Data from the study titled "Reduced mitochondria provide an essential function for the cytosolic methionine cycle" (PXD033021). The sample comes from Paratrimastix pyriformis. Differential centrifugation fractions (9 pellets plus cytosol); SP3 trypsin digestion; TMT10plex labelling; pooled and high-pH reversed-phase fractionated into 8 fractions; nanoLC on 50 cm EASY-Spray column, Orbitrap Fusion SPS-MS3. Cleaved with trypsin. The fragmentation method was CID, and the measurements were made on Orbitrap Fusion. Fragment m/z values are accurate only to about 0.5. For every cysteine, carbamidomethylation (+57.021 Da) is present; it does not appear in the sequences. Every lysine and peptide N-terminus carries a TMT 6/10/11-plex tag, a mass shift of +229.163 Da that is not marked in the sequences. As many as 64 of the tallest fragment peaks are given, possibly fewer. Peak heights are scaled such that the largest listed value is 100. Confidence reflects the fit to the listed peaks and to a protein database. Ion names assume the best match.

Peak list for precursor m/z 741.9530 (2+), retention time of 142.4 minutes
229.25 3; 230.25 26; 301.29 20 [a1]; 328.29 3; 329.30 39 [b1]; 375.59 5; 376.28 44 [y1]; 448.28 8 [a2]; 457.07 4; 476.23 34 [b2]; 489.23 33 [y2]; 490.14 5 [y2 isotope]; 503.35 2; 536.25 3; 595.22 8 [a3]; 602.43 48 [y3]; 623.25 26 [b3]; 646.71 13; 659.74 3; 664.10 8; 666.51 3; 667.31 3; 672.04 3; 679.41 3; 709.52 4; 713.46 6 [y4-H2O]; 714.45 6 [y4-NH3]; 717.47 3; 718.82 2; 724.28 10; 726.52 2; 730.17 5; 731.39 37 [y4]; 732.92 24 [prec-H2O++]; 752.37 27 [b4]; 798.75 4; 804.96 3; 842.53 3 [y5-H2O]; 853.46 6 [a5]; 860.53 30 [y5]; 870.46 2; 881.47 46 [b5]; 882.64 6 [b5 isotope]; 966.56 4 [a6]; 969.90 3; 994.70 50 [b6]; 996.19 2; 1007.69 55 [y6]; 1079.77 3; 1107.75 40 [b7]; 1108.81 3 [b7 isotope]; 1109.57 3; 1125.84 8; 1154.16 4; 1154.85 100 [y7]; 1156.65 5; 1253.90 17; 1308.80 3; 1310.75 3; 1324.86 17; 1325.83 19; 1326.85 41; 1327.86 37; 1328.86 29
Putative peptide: VFFEELLK
Chance of being right: 0.99
Chemical formula: C67[13C]8H117N11[15N]2O17 | Matched intensity: 70% | Taxon: Paratrimastix pyriformis | Neutral mass: 1481.891 Da | Order taken from the database: none